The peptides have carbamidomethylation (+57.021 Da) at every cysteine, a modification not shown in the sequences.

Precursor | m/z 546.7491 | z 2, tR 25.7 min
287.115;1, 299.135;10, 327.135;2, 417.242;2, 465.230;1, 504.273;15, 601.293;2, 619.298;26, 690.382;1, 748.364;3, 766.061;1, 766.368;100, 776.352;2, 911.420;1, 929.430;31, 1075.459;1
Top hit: YYFDSIER
Estimated probability: 99%
Modified residues: none
Explained intensity: 96%
Backbone bonds with an ion: 5 of 7
Protein match: G protein alpha subunit AGA1 (PDIGIT_LOCUS14139, A0A9W4URE7)
Residues: 154-161
Peaks accounted for:
766.368 y(6)+
929.430 y(7)+
619.298 y(5)+
504.273 y(4)+
299.135 a(2)+
748.364 y(6)-H2O+
327.135 b(2)+
417.242 y(3)+
601.293 y(5)-H2O+
911.420 y(7)-H2O+

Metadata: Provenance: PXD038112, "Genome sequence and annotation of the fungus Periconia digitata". In terms of species, the sample is from Periconia digitata. Proteins were cut into peptides with trypsin. Acquisition instrument: timsTOF Pro.